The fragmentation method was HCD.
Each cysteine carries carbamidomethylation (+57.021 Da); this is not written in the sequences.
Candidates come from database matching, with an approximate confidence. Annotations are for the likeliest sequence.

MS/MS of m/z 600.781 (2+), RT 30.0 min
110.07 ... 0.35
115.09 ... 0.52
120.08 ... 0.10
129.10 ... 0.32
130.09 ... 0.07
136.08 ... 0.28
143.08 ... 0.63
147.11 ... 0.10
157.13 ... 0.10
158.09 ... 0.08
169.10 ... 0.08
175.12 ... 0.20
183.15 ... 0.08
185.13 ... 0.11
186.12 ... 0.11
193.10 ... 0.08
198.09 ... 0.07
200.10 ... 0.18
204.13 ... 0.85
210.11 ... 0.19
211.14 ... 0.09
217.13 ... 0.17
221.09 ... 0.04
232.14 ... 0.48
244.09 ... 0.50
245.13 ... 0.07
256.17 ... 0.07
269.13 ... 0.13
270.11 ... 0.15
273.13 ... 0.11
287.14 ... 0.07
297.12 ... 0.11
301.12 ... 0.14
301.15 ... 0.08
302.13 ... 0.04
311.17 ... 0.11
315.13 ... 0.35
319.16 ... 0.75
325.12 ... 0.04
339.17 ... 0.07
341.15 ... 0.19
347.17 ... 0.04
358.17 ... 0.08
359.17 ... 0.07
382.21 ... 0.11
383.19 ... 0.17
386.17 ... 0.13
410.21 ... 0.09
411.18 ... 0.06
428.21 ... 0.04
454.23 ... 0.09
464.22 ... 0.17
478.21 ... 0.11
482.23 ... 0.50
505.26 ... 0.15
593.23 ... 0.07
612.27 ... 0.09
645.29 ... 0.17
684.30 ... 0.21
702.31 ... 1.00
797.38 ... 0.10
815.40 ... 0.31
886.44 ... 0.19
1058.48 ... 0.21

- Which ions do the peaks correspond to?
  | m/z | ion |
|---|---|
| 115.09 | a2+ |
| 129.10 | y1-H2O+ |
| 130.09 | y1-NH3+ |
| 136.08 | immonium Y |
| 143.08 | b2+ |
| 147.11 | y1+ |
| 157.13 | internal AL-CO |
| 185.13 | internal AL |
| 186.12 | y2-H2O+ |
| 193.10 | internal GY-CO |
| 200.10 | b3+ |
| 204.13 | y2+ |
| 221.09 | internal GY |
| 244.09 | internal AGD |
| 287.14 | a4+ |
| 297.12 | b4-H2O+ |
| 302.13 | y3-NH3+ |
| 315.13 | b4+ |
| 319.16 | y3+ |
| 358.17 | a5+ |
| 386.17 | b5+ |
| 464.22 | y4-H2O+ |
| 482.23 | y4+ |
| 645.29 | y5+ |
| 702.31 | y6+ |
| 815.40 | y7+ |
| 886.44 | y8+ |
| 1058.48 | y10+ |

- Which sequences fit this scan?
  1) AAGDALGYYN[Deamidated]GK	very high

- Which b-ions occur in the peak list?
  b2, b3, b4 and b5.